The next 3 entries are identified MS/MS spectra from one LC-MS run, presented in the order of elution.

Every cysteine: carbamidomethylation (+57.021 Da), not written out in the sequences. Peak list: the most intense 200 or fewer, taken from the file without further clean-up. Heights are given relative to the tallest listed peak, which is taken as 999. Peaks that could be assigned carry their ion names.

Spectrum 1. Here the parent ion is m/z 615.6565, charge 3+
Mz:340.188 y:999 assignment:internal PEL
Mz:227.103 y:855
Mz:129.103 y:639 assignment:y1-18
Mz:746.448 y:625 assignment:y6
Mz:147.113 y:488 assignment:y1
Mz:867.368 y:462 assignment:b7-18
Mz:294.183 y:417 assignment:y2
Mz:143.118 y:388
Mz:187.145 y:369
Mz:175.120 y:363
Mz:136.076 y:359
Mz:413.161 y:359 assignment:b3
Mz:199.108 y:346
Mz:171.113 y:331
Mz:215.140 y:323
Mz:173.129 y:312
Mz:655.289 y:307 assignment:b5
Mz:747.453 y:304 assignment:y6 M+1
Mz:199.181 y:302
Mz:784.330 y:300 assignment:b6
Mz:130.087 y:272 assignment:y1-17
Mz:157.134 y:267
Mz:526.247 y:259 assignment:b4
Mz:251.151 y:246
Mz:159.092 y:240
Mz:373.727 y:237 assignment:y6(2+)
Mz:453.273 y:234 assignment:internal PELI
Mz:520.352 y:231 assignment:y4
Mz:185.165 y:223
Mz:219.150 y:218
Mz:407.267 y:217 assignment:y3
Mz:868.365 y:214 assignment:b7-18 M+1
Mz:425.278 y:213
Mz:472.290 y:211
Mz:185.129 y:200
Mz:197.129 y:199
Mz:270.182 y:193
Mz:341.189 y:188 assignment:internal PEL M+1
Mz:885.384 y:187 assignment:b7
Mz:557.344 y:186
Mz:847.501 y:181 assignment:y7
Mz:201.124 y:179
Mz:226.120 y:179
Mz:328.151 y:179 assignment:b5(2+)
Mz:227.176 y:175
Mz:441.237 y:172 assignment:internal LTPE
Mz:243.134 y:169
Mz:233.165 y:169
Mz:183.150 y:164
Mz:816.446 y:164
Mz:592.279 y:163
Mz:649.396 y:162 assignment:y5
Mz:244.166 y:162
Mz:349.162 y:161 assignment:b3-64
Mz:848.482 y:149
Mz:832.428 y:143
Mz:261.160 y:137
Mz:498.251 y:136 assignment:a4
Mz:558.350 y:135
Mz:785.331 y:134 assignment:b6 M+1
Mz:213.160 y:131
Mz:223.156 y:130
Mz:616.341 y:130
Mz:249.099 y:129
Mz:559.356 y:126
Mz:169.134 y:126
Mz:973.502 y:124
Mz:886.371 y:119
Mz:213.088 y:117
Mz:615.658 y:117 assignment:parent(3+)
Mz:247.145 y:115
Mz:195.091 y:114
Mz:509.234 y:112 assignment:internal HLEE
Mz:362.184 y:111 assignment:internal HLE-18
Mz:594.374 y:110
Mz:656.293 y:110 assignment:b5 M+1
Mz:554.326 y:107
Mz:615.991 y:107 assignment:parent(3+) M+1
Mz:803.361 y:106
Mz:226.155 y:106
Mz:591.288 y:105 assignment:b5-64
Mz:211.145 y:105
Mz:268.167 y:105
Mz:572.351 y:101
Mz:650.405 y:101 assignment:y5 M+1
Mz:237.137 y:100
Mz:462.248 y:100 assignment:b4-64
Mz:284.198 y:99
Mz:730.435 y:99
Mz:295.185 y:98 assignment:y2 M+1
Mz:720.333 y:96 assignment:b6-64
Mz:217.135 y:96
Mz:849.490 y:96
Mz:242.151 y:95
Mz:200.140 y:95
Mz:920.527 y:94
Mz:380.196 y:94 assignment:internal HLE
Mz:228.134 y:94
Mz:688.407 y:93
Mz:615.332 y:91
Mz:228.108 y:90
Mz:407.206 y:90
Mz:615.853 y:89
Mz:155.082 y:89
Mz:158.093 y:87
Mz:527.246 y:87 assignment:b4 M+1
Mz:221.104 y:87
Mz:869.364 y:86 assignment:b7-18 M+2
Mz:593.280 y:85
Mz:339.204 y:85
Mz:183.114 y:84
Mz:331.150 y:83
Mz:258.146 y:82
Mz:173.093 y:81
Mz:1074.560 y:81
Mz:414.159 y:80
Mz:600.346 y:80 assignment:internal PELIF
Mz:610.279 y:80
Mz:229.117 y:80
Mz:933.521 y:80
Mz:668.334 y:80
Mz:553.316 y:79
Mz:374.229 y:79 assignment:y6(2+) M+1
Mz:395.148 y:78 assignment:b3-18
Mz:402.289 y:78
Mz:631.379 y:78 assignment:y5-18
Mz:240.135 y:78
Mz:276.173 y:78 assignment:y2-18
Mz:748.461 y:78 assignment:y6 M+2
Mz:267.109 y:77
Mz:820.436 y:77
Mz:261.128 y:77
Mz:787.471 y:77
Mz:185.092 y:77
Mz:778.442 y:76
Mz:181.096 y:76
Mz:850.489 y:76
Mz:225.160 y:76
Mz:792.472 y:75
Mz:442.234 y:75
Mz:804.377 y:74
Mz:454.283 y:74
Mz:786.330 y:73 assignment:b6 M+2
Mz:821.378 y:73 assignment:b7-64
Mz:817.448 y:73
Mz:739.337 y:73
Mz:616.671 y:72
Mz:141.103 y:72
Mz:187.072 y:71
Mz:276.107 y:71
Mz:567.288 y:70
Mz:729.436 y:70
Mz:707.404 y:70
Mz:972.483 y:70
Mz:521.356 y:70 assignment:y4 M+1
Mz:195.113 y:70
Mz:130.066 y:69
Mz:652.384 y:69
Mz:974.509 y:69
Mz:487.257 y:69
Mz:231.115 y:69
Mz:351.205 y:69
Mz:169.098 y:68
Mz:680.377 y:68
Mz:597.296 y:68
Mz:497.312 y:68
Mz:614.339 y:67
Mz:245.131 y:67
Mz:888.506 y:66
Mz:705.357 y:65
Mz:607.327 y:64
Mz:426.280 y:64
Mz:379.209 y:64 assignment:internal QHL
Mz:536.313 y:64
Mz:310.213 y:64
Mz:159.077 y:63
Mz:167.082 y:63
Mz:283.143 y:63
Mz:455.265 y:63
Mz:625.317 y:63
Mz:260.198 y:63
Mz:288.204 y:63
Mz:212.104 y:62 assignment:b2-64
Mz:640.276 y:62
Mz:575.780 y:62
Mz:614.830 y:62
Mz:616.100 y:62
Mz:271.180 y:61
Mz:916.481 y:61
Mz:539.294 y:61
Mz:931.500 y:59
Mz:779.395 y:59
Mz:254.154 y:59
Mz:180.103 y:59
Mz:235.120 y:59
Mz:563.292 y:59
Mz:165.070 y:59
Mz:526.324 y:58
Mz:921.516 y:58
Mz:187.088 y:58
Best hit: M[Oxidation]QHLEETLTPELIFK (98%)
Calculated monoisotopic mass: 1843.9390 Da
Backbone bonds with an ion: 12 of 14
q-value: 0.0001
Residues whose order the peaks leave open: M1-H3

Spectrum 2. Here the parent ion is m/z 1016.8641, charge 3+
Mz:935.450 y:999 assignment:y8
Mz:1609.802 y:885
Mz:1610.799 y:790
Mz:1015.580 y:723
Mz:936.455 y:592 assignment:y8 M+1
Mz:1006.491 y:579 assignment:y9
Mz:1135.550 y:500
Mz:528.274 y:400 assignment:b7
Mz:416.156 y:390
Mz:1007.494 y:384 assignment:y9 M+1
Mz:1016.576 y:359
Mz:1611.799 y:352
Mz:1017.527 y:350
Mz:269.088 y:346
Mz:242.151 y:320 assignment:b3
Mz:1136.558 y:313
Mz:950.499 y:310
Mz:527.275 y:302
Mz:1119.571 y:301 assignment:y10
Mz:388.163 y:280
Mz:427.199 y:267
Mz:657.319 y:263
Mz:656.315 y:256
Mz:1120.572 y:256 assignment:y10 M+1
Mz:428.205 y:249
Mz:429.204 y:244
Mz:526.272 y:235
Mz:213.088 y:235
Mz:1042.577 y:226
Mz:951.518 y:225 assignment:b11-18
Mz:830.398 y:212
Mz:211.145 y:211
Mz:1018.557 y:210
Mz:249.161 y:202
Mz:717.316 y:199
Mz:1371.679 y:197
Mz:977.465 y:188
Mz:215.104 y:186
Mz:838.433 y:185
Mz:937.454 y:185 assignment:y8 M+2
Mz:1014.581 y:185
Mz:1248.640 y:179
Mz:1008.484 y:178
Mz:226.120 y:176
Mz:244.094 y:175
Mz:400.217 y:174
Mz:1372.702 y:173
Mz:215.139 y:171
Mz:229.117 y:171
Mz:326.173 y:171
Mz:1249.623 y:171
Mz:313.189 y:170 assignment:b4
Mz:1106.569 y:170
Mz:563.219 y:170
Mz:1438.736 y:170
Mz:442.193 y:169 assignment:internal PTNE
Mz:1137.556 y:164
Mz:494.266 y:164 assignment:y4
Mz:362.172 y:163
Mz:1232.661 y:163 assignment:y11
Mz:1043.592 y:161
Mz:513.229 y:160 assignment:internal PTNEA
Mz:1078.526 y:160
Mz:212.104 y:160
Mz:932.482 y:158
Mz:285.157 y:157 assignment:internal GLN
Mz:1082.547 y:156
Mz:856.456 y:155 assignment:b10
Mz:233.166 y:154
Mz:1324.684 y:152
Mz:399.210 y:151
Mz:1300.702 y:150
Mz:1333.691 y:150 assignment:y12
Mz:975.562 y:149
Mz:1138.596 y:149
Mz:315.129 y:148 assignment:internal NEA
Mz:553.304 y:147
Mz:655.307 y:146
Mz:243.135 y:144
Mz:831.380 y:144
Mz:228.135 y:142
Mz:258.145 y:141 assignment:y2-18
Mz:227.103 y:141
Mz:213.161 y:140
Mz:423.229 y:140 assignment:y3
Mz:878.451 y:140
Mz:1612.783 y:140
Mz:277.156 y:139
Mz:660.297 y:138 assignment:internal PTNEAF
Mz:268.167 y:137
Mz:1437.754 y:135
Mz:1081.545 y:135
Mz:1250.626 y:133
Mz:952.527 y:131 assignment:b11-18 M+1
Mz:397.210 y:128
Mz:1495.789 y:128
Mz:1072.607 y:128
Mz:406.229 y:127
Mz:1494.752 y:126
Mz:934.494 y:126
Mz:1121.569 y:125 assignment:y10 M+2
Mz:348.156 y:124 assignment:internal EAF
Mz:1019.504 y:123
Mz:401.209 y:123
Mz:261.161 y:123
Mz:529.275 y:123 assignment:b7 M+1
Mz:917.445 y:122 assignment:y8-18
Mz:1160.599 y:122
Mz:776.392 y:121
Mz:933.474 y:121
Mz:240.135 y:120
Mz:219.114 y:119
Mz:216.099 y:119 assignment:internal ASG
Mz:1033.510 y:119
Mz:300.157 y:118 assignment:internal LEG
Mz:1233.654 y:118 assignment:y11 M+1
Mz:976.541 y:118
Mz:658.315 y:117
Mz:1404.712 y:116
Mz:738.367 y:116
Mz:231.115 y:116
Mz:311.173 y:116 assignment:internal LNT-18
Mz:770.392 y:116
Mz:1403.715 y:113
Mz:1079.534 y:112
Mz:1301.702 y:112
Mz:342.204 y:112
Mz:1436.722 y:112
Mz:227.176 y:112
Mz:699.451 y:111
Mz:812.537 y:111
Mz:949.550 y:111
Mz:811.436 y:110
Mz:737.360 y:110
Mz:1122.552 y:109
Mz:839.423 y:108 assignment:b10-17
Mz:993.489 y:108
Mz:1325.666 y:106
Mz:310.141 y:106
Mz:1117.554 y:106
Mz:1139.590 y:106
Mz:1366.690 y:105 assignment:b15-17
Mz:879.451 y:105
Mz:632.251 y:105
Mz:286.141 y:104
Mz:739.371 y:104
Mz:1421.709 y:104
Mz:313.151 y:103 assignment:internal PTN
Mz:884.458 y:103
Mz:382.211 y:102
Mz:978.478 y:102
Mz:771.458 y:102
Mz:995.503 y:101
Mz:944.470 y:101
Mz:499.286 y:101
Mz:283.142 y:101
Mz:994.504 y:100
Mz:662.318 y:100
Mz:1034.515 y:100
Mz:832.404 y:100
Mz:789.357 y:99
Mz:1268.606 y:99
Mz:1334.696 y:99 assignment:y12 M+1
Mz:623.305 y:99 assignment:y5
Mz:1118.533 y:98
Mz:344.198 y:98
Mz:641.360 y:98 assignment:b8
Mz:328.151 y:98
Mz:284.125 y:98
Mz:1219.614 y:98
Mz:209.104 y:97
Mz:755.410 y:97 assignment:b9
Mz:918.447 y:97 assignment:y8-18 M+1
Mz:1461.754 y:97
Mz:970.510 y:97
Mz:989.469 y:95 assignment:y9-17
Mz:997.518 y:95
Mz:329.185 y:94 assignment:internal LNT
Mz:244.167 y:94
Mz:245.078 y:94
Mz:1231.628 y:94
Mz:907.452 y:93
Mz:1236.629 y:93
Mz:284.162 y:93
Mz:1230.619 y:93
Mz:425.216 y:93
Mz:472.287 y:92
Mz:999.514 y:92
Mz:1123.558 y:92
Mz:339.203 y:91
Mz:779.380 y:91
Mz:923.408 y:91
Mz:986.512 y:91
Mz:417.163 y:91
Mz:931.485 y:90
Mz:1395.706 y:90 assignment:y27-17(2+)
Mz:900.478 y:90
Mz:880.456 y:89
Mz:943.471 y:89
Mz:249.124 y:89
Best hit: AAVAASGLNTLLEGDGQFTLLAPTNEAFEK (90%)
Calculated monoisotopic mass: 3047.5451 Da
Backbone bonds with an ion: 14 of 29
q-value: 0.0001
From protein: Transforming growth factor-beta-induced protein ig-h3 (TGFBI, H0V5Z2)
Residues whose order the peaks leave open: A1-V3, A5-G7, L11-F18, P23-N25, F28-K30

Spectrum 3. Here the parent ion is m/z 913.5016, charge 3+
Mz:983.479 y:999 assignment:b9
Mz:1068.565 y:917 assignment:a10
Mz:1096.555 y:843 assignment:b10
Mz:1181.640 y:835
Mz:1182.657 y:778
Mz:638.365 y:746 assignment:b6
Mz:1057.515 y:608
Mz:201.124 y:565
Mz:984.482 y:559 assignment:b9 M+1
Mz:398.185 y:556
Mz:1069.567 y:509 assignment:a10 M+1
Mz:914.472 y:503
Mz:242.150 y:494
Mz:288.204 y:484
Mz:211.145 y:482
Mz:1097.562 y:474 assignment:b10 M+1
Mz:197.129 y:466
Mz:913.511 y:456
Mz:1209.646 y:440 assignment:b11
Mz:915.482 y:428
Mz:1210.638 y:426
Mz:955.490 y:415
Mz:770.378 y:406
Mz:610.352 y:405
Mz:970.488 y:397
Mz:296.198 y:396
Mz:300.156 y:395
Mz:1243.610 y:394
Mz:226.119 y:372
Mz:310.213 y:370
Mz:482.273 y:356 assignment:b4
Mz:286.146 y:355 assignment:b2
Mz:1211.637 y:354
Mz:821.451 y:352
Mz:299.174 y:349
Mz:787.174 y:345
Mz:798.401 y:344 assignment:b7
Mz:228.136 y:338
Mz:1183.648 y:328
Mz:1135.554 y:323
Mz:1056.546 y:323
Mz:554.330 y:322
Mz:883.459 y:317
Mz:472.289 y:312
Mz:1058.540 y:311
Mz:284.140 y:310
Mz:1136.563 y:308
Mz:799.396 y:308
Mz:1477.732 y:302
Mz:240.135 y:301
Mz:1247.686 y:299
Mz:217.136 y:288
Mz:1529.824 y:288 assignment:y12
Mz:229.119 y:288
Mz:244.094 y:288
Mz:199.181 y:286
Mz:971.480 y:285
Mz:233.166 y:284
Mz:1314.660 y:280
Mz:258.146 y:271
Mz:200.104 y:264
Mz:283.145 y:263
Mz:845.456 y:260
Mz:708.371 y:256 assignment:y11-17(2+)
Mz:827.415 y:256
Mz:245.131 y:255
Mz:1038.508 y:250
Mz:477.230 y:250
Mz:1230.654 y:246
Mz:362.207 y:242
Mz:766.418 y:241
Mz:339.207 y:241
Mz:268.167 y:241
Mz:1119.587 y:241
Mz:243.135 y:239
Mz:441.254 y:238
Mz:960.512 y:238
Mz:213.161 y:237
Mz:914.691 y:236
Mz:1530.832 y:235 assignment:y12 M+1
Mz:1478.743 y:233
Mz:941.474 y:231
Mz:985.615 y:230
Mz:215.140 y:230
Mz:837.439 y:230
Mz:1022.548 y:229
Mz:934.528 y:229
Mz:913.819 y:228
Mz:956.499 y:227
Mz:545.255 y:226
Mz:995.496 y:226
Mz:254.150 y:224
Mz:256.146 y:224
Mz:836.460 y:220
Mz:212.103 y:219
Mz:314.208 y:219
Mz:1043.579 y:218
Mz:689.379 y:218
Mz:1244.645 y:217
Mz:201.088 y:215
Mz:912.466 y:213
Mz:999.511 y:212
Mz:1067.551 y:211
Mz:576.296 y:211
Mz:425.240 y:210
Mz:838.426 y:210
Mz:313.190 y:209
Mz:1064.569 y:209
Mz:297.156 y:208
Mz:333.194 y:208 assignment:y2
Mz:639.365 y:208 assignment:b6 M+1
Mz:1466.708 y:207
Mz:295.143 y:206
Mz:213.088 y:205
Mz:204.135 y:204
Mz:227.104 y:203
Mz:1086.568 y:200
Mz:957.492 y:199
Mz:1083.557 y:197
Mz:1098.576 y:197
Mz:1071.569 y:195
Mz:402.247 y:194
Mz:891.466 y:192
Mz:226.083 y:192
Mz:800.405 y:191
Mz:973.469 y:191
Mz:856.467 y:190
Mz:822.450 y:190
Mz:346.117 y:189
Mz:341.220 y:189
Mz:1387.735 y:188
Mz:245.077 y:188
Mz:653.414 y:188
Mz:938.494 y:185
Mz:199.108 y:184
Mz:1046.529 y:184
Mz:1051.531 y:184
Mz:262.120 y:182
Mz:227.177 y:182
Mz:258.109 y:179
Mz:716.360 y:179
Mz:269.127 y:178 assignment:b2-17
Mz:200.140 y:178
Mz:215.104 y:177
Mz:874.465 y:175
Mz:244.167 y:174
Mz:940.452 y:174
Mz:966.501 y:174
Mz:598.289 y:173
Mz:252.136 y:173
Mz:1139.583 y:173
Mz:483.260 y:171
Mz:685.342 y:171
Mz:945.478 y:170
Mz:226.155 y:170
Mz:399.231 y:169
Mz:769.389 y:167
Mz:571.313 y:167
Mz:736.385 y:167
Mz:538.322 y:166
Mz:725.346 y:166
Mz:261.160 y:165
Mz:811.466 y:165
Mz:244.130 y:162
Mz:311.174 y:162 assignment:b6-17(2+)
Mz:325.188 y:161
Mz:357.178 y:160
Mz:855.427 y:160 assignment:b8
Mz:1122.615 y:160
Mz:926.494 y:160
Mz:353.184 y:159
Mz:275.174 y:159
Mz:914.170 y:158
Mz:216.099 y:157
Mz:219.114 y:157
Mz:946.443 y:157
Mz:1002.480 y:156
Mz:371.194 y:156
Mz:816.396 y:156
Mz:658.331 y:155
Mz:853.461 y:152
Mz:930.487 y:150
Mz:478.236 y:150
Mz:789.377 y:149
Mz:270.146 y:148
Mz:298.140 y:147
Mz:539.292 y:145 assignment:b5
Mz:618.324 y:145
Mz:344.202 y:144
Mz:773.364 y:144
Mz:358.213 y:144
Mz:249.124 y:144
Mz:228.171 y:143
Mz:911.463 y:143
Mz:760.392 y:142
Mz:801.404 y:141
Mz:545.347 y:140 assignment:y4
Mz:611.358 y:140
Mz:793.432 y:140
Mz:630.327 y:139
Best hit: REPVGVCGQILPWNFPLVMLVWK (90%)
Calculated monoisotopic mass: 2737.4600 Da
Backbone bonds with an ion: 11 of 22
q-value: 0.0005
Residues whose order the peaks leave open: R1-E2, P3-V4, P12-M19, L20-V21, W22-K23

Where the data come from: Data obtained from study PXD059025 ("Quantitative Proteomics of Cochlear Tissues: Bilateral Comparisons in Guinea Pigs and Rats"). The study's record names Rattus norvegicus and Cavia porcellus. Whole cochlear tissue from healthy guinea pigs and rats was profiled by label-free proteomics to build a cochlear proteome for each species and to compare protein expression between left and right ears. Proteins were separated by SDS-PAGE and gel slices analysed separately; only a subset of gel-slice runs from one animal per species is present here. Conditions of this sample: run type: fraction series; material: cochlea (whole tissue); health: healthy; extract: SDS-PAGE in-gel trypsin digest; fraction: gel slice 4. Protein cleavage by trypsin. Instrument and fragmentation method: Q Exactive, HCD.